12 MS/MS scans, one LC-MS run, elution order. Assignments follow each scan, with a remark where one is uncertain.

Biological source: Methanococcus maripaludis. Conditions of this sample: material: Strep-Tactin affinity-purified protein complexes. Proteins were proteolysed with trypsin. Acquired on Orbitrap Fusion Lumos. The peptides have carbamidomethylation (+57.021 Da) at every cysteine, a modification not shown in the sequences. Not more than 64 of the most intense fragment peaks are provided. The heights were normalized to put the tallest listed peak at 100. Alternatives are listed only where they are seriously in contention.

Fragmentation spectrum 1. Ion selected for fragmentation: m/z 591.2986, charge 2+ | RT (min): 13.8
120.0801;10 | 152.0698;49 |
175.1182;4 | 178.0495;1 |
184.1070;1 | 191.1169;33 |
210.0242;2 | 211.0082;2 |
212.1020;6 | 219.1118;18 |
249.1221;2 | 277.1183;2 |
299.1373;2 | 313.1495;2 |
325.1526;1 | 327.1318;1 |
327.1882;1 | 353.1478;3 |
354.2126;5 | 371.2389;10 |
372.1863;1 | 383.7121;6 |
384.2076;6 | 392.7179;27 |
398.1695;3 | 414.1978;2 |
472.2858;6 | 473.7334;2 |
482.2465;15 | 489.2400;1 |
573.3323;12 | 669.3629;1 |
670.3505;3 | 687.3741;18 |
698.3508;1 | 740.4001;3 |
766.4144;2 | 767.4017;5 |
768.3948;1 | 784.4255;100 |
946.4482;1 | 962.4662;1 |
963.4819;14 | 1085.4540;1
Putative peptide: no reliable match

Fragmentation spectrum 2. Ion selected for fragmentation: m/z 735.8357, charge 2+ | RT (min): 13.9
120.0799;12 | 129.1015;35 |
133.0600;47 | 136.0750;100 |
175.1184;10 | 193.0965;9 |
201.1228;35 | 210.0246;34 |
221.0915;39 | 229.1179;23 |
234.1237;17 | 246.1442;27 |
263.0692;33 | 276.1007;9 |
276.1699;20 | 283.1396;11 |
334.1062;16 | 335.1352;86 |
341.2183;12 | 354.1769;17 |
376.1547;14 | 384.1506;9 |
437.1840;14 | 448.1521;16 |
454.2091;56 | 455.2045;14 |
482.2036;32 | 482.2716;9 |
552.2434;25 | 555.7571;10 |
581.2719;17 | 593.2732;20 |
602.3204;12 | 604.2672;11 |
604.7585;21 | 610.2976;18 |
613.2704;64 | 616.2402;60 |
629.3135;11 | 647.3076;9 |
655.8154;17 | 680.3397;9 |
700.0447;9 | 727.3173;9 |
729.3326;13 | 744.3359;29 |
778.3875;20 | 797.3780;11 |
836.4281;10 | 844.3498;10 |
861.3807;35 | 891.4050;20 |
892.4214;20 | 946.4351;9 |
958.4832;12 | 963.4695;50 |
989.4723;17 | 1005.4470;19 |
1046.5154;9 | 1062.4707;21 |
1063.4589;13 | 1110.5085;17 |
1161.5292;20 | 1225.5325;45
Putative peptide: YGNFKPAGGAM[+15.9949]DLN
Probability: 0.99
Molecular formula: C64H95N17O21S; Share of listed intensity explained: 65%
What each peak is:
m/z 133.0600: y1+
m/z 246.1442: y2+
m/z 861.3807: y9+
m/z 989.4723: y10+
m/z 221.0915: b2+
m/z 335.1352: b3+
m/z 482.2036: b4+
m/z 610.2976: b5+
m/z 778.3875: b7+
m/z 892.4214: b9+
m/z 963.4695: b10+
m/z 1110.5085: b11+
m/z 555.7571: b11++
m/z 1225.5325: b12+
m/z 613.2704: b12++
m/z 229.1179: y2-NH3+
m/z 797.3780: y9-CH4SO+
m/z 844.3498: y9-NH3+
m/z 593.2732: b5-NH3+
m/z 946.4351: b10-NH3+
m/z 1161.5292: b12-CH4SO+
m/z 604.2672: b12-H2O++
m/z 604.7585: b12-NH3++
m/z 193.0965: a2+
m/z 454.2091: a4+
m/z 727.3173: precursor-NH3++
m/z 263.0692: M[+15.9949]D internal
m/z 276.1007: GAM[+15.9949] internal
m/z 276.1699: FK internal
m/z 283.1396: PAGG internal
m/z 334.1062: AM[+15.9949]D internal
m/z 354.1769: PAGGA internal
m/z 376.1547: M[+15.9949]DL internal
m/z 120.0799: F immonium
m/z 136.0750: Y immonium

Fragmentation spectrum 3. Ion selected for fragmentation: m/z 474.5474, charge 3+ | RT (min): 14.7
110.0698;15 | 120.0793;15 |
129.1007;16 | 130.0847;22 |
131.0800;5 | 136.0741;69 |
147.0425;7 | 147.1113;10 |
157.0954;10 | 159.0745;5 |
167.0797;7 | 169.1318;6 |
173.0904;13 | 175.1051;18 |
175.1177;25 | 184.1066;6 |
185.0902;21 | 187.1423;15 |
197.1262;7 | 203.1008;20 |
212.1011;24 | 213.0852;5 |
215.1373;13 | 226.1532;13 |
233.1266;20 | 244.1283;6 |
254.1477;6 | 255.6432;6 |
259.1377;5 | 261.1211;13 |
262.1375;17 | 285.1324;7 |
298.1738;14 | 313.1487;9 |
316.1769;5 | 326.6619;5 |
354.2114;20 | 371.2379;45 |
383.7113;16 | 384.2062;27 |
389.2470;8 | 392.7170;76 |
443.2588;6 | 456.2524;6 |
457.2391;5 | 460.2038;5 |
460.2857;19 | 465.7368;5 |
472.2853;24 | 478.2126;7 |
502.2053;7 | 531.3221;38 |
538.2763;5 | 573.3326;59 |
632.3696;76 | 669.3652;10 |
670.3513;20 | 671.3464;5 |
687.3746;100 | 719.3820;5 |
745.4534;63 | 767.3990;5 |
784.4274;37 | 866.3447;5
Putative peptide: GTLFHNYE[-18.0106]TDDK
Probability: 0.35
Alternatives: GTLFHNYET[-18.0106]DDK (0.15); GTLFHNYETD[-18.0106]DK (0.15)
Same sequence; the site is what is uncertain.
What each peak is (best match):
m/z 147.1113: y1+
m/z 262.1375: y2+
m/z 478.2126: y4+
m/z 866.3447: y7+
m/z 502.2053: y8++
m/z 159.0745: b2+
m/z 129.1007: y1-H2O+
m/z 130.0847: y1-NH3+
m/z 244.1283: y2-H2O+
m/z 460.2038: y4-H2O+
m/z 254.1477: b3-H2O+
m/z 538.2763: b5-H2O+
m/z 326.6619: b6-H2O++
m/z 131.0800: a2+
m/z 110.0698: H immonium
m/z 120.0793: F immonium
m/z 136.0741: Y immonium

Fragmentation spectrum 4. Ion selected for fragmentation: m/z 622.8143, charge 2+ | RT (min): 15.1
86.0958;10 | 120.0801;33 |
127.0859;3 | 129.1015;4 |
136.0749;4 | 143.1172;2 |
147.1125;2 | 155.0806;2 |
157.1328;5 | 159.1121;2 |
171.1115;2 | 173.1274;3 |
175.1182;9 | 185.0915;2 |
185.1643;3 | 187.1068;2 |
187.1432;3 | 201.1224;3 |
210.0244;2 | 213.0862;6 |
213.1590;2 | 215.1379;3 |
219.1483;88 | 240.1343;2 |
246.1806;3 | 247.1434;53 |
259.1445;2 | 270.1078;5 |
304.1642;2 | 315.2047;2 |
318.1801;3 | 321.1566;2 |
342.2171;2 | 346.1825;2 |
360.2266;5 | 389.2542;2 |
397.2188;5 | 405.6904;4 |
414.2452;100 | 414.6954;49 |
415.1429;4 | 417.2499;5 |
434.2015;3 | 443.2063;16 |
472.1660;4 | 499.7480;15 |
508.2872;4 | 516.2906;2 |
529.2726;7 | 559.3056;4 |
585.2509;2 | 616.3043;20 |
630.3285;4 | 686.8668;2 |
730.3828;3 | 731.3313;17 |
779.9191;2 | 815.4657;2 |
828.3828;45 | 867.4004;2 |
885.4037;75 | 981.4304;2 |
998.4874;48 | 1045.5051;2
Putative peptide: FVLGPDSDPAAR
Probability: 0.99
Molecular formula: C55H85N15O18; Share of listed intensity explained: 89%
What each peak is:
m/z 175.1182: y1+
m/z 414.2452: y4+
m/z 529.2726: y5+
m/z 616.3043: y6+
m/z 731.3313: y7+
m/z 828.3828: y8+
m/z 414.6954: y8++
m/z 885.4037: y9+
m/z 443.2063: y9++
m/z 998.4874: y10+
m/z 499.7480: y10++
m/z 247.1434: b2+
m/z 360.2266: b3+
m/z 417.2499: b4+
m/z 397.2188: y4-NH3+
m/z 405.6904: y8-H2O++
m/z 867.4004: y9-H2O+
m/z 434.2015: y9-H2O++
m/z 342.2171: b3-H2O+
m/z 219.1483: a2+
m/z 389.2542: a4+
m/z 127.0859: GP-CO internal
m/z 143.1172: LG-CO internal
m/z 155.0806: GP internal
m/z 171.1115: LG internal
m/z 185.0915: PD-CO internal
m/z 185.1643: VL-CO internal
m/z 213.0862: PD internal
m/z 213.1590: VL internal
m/z 240.1343: PAA internal
m/z 270.1078: GPD internal
m/z 415.1429: PDSD internal
m/z 86.0958: L/I immonium
m/z 120.0801: F immonium

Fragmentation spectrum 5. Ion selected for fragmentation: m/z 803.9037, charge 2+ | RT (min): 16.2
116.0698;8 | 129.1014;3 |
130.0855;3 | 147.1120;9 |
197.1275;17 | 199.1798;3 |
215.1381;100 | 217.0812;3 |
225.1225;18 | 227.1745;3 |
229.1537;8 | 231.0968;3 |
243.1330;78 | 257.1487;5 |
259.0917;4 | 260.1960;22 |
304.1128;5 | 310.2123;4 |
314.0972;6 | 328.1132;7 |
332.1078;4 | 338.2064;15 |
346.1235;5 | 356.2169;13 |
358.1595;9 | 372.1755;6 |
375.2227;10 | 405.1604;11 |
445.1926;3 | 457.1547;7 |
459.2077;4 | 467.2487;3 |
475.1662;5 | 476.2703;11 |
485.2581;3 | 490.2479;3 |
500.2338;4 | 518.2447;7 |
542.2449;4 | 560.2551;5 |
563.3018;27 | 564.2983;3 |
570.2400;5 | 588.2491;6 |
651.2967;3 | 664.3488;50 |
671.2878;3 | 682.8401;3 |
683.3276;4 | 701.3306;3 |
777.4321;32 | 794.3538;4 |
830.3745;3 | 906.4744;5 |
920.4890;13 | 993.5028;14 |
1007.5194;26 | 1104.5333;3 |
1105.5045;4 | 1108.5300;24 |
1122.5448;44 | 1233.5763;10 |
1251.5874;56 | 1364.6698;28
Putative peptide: ELLED[+14.0157]SEITSTDIK
Probability: 0.75
Alternatives: ELLEDSE[+14.0157]ITSTDIK (0.10)
Same sequence; the site is what is uncertain.
What each peak is (best match):
m/z 147.1120: y1+
m/z 260.1960: y2+
m/z 375.2227: y3+
m/z 476.2703: y4+
m/z 563.3018: y5+
m/z 664.3488: y6+
m/z 777.4321: y7+
m/z 906.4744: y8+
m/z 993.5028: y9+
m/z 1122.5448: y10+
m/z 1251.5874: y11+
m/z 1364.6698: y12+
m/z 682.8401: y12++
m/z 243.1330: b2+
m/z 356.2169: b3+
m/z 485.2581: b4+
m/z 701.3306: b6+
m/z 830.3745: b7+
m/z 129.1014: y1-H2O+
m/z 130.0855: y1-NH3+
m/z 1104.5333: y10-H2O+
m/z 1233.5763: y11-H2O+
m/z 225.1225: b2-H2O+
m/z 338.2064: b3-H2O+
m/z 467.2487: b4-H2O+
m/z 683.3276: b6-H2O+
m/z 215.1381: a2+
m/z 199.1798: LL-CO internal
m/z 217.0812: D[+14.0157]S internal
m/z 227.1745: LL internal
m/z 231.0968: ED[+14.0157]-CO internal
m/z 259.0917: ED[+14.0157] internal
m/z 304.1128: STD internal
m/z 328.1132: ED[+14.0157]S-H2O internal
m/z 346.1235: ED[+14.0157]S internal
m/z 372.1755: LED[+14.0157] internal
m/z 405.1604: TSTD internal
m/z 459.2077: LED[+14.0157]S internal
m/z 475.1662: ED[+14.0157]SE internal

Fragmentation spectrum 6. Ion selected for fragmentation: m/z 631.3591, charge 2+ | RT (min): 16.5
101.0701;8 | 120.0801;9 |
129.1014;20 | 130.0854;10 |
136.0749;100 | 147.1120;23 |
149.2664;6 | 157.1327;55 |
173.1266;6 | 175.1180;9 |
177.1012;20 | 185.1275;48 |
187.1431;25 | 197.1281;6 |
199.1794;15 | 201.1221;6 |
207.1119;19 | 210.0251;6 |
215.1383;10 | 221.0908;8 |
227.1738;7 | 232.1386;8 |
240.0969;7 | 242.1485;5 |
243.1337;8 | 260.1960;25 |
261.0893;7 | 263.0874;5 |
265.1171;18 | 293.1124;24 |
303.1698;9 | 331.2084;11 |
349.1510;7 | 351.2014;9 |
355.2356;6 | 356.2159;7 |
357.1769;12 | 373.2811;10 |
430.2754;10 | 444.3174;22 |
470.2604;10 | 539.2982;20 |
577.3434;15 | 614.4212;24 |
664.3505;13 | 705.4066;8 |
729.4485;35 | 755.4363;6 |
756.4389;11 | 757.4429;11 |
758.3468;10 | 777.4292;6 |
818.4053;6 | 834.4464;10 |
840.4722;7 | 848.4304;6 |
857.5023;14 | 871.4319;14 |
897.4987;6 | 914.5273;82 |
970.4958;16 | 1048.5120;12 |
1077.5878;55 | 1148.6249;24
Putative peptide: IAYGQDGIALIK
Probability: 0.99
Molecular formula: C58H96N14O17; Share of listed intensity explained: 64%
What each peak is:
m/z 147.1120: y1+
m/z 260.1960: y2+
m/z 373.2811: y3+
m/z 444.3174: y4+
m/z 614.4212: y6+
m/z 729.4485: y7+
m/z 857.5023: y8+
m/z 914.5273: y9+
m/z 1077.5878: y10+
m/z 539.2982: y10++
m/z 1148.6249: y11+
m/z 185.1275: b2+
m/z 818.4053: b8+
m/z 129.1014: y1-H2O+
m/z 130.0854: y1-NH3+
m/z 840.4722: y8-NH3+
m/z 897.4987: y9-NH3+
m/z 871.4319: b9-H2O+
m/z 157.1327: a2+
m/z 199.1794: LI-CO internal
m/z 221.0908: YG internal
m/z 227.1738: LI internal
m/z 242.1485: GIA internal
m/z 349.1510: YGQ internal
m/z 355.2356: GIAL internal
m/z 357.1769: DGIA internal
m/z 101.0701: Q immonium
m/z 136.0749: Y immonium

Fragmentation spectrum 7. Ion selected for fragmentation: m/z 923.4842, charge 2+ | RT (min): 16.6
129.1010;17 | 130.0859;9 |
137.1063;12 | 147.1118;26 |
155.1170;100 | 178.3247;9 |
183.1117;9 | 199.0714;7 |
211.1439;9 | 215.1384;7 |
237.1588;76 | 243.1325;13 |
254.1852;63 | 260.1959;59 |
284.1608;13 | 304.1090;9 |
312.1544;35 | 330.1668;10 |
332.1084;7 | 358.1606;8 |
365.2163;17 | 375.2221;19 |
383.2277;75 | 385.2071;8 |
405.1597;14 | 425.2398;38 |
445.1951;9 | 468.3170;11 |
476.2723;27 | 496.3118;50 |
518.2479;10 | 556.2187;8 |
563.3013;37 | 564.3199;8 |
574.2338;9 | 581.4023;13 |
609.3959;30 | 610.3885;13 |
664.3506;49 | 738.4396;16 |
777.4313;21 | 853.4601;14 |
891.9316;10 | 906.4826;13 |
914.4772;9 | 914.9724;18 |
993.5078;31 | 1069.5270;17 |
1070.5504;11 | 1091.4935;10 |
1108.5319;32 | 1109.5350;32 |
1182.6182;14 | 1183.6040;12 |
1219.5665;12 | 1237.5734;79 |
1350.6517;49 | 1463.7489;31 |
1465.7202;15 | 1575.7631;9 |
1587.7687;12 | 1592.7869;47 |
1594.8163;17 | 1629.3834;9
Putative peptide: [+26.0157]-VKELLEDSEITSTDIK
Probability: 0.85
Share of listed intensity explained: 76%
What each peak is:
m/z 147.1118: y1+
m/z 260.1959: y2+
m/z 375.2221: y3+
m/z 476.2723: y4+
m/z 563.3013: y5+
m/z 664.3506: y6+
m/z 777.4313: y7+
m/z 906.4826: y8+
m/z 993.5078: y9+
m/z 1108.5319: y10+
m/z 1237.5734: y11+
m/z 1350.6517: y12+
m/z 1463.7489: y13+
m/z 1592.7869: y14+
m/z 254.1852: b2+
m/z 383.2277: b3+
m/z 496.3118: b4+
m/z 609.3959: b5+
m/z 738.4396: b6+
m/z 853.4601: b7+
m/z 1069.5270: b9+
m/z 1182.6182: b10+
m/z 129.1010: y1-H2O+
m/z 130.0859: y1-NH3+
m/z 1091.4935: y10-NH3+
m/z 1219.5665: y11-H2O+
m/z 1575.7631: y14-NH3+
m/z 237.1588: b2-NH3+
m/z 365.2163: b3-H2O+
m/z 468.3170: a4+
m/z 581.4023: a5+
m/z 914.4772: precursor-H2O++
m/z 914.9724: precursor-NH3++
m/z 215.1384: IT internal
m/z 243.1325: EL internal
m/z 312.1544: SEI-H2O internal
m/z 330.1668: SEI internal
m/z 332.1084: EDS internal
m/z 358.1606: LED internal
m/z 405.1597: TSTD internal
m/z 1109.5350: y10+ 13C

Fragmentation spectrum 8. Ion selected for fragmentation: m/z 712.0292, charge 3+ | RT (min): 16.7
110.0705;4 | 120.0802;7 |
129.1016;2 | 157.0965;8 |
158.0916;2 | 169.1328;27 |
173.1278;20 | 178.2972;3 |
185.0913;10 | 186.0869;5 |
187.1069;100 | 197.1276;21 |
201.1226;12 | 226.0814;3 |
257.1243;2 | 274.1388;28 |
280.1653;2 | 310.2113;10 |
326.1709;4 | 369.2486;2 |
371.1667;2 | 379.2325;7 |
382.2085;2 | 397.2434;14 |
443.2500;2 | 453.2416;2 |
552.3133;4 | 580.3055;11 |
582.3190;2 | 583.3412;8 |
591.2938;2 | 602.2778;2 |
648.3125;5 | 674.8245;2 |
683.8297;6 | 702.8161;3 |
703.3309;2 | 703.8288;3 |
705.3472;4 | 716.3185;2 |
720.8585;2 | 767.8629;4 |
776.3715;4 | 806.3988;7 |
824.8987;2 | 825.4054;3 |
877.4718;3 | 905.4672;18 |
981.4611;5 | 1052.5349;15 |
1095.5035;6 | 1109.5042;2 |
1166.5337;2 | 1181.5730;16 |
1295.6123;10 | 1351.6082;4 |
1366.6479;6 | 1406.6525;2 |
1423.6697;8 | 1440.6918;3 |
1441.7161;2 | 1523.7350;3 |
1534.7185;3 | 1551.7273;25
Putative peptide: TVLEHPEVFENAGQPVISPA
Probability: 0.99
Molecular formula: C96H148N24O31; Share of listed intensity explained: 90%; From protein: Uncharacterized solute-binding protein MMP1652 (MMP1652, P61618)
What each peak is:
m/z 187.1069: y2+
m/z 274.1388: y3+
m/z 583.3412: y6+
m/z 201.1226: b2+
m/z 443.2500: b4+
m/z 580.3055: b5+
m/z 806.3988: b7+
m/z 905.4672: b8+
m/z 453.2416: b8++
m/z 1052.5349: b9+
m/z 1181.5730: b10+
m/z 591.2938: b10++
m/z 1295.6123: b11+
m/z 648.3125: b11++
m/z 1366.6479: b12+
m/z 683.8297: b12++
m/z 1423.6697: b13+
m/z 1551.7273: b14+
m/z 776.3715: b14++
m/z 824.8987: b15++
m/z 1440.6918: y14-NH3+
m/z 674.8245: b12-H2O++
m/z 1406.6525: b13-NH3+
m/z 703.3309: b13-H2O++
m/z 703.8288: b13-NH3++
m/z 1534.7185: b14-NH3+
m/z 767.8629: b14-NH3++
m/z 173.1278: a2+
m/z 552.3133: a5+
m/z 877.4718: a8+
m/z 1523.7350: a14+
m/z 157.0965: SP-CO internal
m/z 158.0916: NA-CO internal
m/z 169.1328: PV-CO internal
m/z 185.0913: SP internal
m/z 186.0869: NA internal
m/z 197.1276: PV internal
m/z 257.1243: AGQ internal
m/z 310.2113: PVI internal
m/z 326.1709: PEV internal
m/z 371.1667: NAGQ internal
m/z 382.2085: GQPV internal
m/z 397.2434: PVIS internal
m/z 602.2778: PEVFE internal
m/z 716.3185: PEVFEN internal
m/z 110.0705: H immonium
m/z 120.0802: F immonium
m/z 825.4054: b15++ 13C

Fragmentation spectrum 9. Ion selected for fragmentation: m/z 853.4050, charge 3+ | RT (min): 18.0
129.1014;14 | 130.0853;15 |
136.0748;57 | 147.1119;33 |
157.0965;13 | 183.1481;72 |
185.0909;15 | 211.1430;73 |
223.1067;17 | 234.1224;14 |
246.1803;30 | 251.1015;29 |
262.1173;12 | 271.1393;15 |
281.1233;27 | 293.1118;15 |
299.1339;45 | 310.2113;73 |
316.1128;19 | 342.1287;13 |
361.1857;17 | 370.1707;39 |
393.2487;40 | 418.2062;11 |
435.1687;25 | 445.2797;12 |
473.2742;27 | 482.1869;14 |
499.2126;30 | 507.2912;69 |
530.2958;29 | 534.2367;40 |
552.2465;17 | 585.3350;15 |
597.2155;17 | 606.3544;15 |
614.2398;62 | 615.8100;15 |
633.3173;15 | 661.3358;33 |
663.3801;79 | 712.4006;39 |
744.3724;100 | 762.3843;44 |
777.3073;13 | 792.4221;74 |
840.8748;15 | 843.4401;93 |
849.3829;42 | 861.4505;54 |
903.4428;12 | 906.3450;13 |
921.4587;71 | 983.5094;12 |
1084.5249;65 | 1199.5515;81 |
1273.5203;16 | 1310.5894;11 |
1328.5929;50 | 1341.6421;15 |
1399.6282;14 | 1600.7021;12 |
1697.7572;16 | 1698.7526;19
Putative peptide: PIVYGMTVPSNAEDYEEGVNFVK
Probability: 0.99
Molecular formula: C115H172N26O38S; Share of listed intensity explained: 85%; From protein: Uncharacterized solute-binding protein MMP1652 (MMP1652, P61618)
What each peak is:
m/z 147.1119: y1+
m/z 246.1803: y2+
m/z 393.2487: y3+
m/z 507.2912: y4+
m/z 606.3544: y5+
m/z 663.3801: y6+
m/z 792.4221: y7+
m/z 921.4587: y8+
m/z 1084.5249: y9+
m/z 1199.5515: y10+
m/z 1328.5929: y11+
m/z 1399.6282: y12+
m/z 1600.7021: y14+
m/z 1697.7572: y15+
m/z 849.3829: y15++
m/z 211.1430: b2+
m/z 310.2113: b3+
m/z 473.2742: b4+
m/z 530.2958: b5+
m/z 661.3358: b6+
m/z 762.3843: b7+
m/z 861.4505: b8+
m/z 129.1014: y1-H2O+
m/z 130.0853: y1-NH3+
m/z 1310.5894: y11-H2O+
m/z 840.8748: y15-NH3++
m/z 744.3724: b7-H2O+
m/z 843.4401: b8-H2O+
m/z 1341.6421: b13-H2O+
m/z 183.1481: a2+
m/z 445.2797: a4+
m/z 157.0965: GV internal
m/z 185.0909: PS internal
m/z 234.1224: NF-CO internal
m/z 262.1173: NF internal
m/z 271.1393: GVN internal
m/z 281.1233: PSN-H2O internal
m/z 293.1118: YE internal
m/z 299.1339: PSN internal
m/z 316.1128: AED internal
m/z 361.1857: VNF internal
m/z 370.1707: PSNA internal
m/z 418.2062: GVNF internal
m/z 499.2126: PSNAE internal
m/z 614.2398: PSNAED internal
m/z 136.0748: Y immonium
m/z 1698.7526: y15+ 13C

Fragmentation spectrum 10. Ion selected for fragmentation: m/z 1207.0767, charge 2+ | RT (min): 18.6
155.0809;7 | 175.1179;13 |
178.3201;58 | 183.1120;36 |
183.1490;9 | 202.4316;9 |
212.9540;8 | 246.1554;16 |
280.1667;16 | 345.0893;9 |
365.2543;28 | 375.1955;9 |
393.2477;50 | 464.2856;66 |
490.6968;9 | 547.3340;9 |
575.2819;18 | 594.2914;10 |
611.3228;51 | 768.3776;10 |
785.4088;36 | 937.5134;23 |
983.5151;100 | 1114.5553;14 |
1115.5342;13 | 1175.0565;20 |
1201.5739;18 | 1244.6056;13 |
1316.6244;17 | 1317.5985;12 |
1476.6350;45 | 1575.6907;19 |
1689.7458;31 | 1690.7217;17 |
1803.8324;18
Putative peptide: [+26.0157]-VGPLAM[+15.9949]LNVCDSMPTPLAEEAR
Probability: 0.90
Share of listed intensity explained: 74%
What each peak is:
m/z 175.1179: y1+
m/z 246.1554: y2+
m/z 375.1955: y3+
m/z 575.2819: y5+
m/z 785.4088: y7+
m/z 983.5151: y9+
m/z 1114.5553: y10+
m/z 1201.5739: y11+
m/z 1316.6244: y12+
m/z 1476.6350: y13+
m/z 1575.6907: y14+
m/z 1689.7458: y15+
m/z 183.1120: b2+
m/z 280.1667: b3+
m/z 393.2477: b4+
m/z 464.2856: b5+
m/z 611.3228: b6+
m/z 937.5134: b9+
m/z 768.3776: y7-NH3+
m/z 365.2543: a4+
m/z 155.0809: GP internal

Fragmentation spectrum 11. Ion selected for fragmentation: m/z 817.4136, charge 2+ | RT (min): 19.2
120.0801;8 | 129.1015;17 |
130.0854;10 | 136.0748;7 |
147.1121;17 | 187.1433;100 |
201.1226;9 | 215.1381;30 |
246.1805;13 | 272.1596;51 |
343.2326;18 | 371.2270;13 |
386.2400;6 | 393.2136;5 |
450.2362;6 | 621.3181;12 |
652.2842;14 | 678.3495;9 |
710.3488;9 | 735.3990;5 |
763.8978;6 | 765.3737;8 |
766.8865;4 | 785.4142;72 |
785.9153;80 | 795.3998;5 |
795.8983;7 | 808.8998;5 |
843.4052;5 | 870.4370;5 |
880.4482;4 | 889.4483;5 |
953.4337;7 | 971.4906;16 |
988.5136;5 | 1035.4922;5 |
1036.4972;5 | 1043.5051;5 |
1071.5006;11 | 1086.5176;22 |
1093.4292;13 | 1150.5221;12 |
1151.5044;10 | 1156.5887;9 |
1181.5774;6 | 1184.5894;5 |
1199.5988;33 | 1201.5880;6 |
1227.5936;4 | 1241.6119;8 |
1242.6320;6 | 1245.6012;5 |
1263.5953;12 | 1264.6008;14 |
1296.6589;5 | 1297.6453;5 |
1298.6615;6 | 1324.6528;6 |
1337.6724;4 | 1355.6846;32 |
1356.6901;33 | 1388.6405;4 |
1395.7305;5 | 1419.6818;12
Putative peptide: TLGVIDTWYLGM[+15.9949]VK plus a sodium ion in place of a proton (+21.982 Da), site not determined
Probability: 0.90
What each peak is:
m/z 147.1121: y1+
m/z 246.1805: y2+
m/z 393.2136: y3+
m/z 450.2362: y4+
m/z 1150.5221: y9+
m/z 1263.5953: y10+
m/z 1419.6818: y12+
m/z 710.3488: y12++
m/z 766.8865: y13++
m/z 215.1381: b2+
m/z 272.1596: b3+
m/z 371.2270: b4+
m/z 621.3181: b6+
m/z 1071.5006: b9+
m/z 1184.5894: b10+
m/z 1241.6119: b11+
m/z 1388.6405: b12+
m/z 129.1015: y1-H2O+
m/z 130.0854: y1-NH3+
m/z 386.2400: y4-CH4SO+
m/z 1086.5176: y9-CH4SO+
m/z 1199.5988: y10-CH4SO+
m/z 1245.6012: y10-H2O+
m/z 1298.6615: y11-CH4SO+
m/z 1355.6846: y12-CH4SO+
m/z 678.3495: y12-CH4SO++
m/z 1324.6528: b12-CH4SO+
m/z 187.1433: a2+
m/z 343.2326: a4+
m/z 1043.5051: a9+
m/z 1156.5887: a10+
m/z 785.4142: precursor-CH4SO++
m/z 808.8998: precursor-NH3++
m/z 136.0748: Y immonium
m/z 785.9153: precursor-CH4SO++ 13C
m/z 1264.6008: y10+ 13C
m/z 1356.6901: y12-CH4SO+ 13C

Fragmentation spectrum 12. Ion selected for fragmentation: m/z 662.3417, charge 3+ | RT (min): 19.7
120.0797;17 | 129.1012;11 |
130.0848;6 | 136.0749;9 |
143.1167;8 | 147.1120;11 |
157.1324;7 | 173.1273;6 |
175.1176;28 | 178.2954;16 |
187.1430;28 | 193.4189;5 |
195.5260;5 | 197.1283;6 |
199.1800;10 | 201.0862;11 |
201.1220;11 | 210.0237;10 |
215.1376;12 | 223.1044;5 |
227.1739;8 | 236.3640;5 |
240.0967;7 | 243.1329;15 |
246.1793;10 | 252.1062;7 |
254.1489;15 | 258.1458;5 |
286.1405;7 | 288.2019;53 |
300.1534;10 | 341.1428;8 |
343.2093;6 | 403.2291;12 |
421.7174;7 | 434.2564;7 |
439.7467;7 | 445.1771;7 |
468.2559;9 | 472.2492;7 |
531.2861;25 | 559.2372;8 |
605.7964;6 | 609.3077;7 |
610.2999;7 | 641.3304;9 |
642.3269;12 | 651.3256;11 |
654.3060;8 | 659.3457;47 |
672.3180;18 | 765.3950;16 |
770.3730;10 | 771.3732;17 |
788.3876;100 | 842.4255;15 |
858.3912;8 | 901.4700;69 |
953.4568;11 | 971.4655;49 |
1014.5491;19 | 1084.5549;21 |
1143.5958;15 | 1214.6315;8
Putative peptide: IGDSVAEVAEILEQQDIR
Probability: 0.99
Molecular formula: C84H141N23O32; Share of listed intensity explained: 64%
What each peak is:
m/z 175.1176: y1+
m/z 288.2019: y2+
m/z 403.2291: y3+
m/z 531.2861: y4+
m/z 659.3457: y5+
m/z 788.3876: y6+
m/z 901.4700: y7+
m/z 1014.5491: y8+
m/z 1143.5958: y9+
m/z 1214.6315: y10+
m/z 286.1405: b3+
m/z 672.3180: b7+
m/z 842.4255: b9+
m/z 971.4655: b10+
m/z 1084.5549: b11+
m/z 641.3304: y5-H2O+
m/z 770.3730: y6-H2O+
m/z 654.3060: b7-H2O+
m/z 953.4568: b10-H2O+
m/z 143.1167: a2+
m/z 258.1458: a3+
m/z 199.1800: IL-CO internal
m/z 201.0862: AE internal
m/z 215.1376: EI-CO internal
m/z 227.1739: IL internal
m/z 243.1329: EI internal
m/z 300.1534: VAE internal